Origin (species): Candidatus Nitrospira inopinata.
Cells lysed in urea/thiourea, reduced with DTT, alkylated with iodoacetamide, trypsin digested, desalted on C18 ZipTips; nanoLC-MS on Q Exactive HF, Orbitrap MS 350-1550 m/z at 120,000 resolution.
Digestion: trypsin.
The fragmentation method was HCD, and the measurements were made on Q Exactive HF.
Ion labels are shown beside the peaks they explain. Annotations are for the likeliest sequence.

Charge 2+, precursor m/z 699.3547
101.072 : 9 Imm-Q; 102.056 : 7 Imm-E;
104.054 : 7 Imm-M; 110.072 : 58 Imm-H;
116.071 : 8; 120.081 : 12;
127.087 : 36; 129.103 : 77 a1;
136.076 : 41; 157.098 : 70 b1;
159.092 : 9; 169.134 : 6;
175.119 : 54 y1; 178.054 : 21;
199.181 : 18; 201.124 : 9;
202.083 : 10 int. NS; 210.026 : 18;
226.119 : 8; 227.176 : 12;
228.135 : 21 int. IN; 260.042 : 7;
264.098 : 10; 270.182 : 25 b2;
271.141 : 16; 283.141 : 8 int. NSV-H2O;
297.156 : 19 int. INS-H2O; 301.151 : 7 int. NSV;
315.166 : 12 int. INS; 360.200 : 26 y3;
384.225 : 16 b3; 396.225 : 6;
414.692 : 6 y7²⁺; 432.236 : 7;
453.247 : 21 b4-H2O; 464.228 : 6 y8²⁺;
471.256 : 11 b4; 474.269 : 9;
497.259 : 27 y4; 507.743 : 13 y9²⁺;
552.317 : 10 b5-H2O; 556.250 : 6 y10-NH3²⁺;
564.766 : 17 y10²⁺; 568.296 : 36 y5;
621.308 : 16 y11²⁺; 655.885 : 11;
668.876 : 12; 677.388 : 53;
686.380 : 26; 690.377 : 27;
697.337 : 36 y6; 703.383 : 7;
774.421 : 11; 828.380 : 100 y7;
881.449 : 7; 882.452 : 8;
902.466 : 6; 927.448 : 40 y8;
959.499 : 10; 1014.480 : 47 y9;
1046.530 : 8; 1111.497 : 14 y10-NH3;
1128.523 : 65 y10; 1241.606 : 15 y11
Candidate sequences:
1. (carb)-IINSVMEAHGQR	probable, 85%
2. something else	unlikely, 15%
Mods: carbamylation on the N-terminus | Theoretical neutral mass: 1396.6881 Da | Precursor error: +4.8 ppm | Cleavages seen: 10 of 11 | Protein match: AMP-dependent synthetase and ligase (Modular protein) (NITINOP_2396, A0A0S4KVV5) | Protein's organism: Candidatus Nitrospira | Precursor neutral mass: 1396.695 Da